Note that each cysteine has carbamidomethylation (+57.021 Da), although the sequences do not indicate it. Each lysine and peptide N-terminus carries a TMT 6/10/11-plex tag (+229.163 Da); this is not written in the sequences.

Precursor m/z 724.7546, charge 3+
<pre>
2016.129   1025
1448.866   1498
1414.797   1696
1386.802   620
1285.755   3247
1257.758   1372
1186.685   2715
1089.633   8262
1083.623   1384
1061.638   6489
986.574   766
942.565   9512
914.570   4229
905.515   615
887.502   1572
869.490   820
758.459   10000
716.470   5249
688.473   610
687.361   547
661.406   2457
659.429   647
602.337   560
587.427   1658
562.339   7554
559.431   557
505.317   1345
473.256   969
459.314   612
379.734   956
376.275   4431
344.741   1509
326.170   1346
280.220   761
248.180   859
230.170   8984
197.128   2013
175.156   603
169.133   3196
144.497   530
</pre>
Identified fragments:
169.133  int(PV-CO)
197.128  int(PV)
230.170  intact tag
326.170  int(PVE)
376.275  y1
379.734  y5²⁺
505.317  y2
559.431  a1
562.339  y3
587.427  b1
661.406  y4
688.473  a2
716.470  b2
758.459  y5
869.490  y6-H2O
887.502  y6
914.570  a4
942.565  b4
986.574  y7
1061.638  a5
1083.623  y8
1089.633  b5
1186.685  b6
1257.758  a7
1285.755  b7
1386.802  a8
1414.797  b8
Likeliest peptide: KEPEFPVEPVGEK (99%)
Modifications: only the fixed ones
Elemental formula: C92[13C]12H165N18[15N]3O28
Calculated mass: 2171.2447 Da
Mass error: -1.2 ppm
Bonds covered: 11 of 12
From protein: Rho-associated protein kinase 2 (Rock2, P70336)
Protein positions: 1240-1252
Species: Mus musculus
Neutral mass: 2171.242 Da

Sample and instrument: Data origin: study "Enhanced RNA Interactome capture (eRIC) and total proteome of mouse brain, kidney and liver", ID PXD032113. Sample from Mus musculus. Ex vivo enhanced RNA interactome capture (eRIC) was used to define the RNA-bound proteomes of mouse brain, kidney and liver, comparing UV-crosslinked organ cryosections with non-crosslinked controls and with the total proteome input. Experimental condition: strain: C57BL/6J; genotype: wild type. Enzyme used for proteolysis: trypsin. The data come from Orbitrap Fusion Lumos.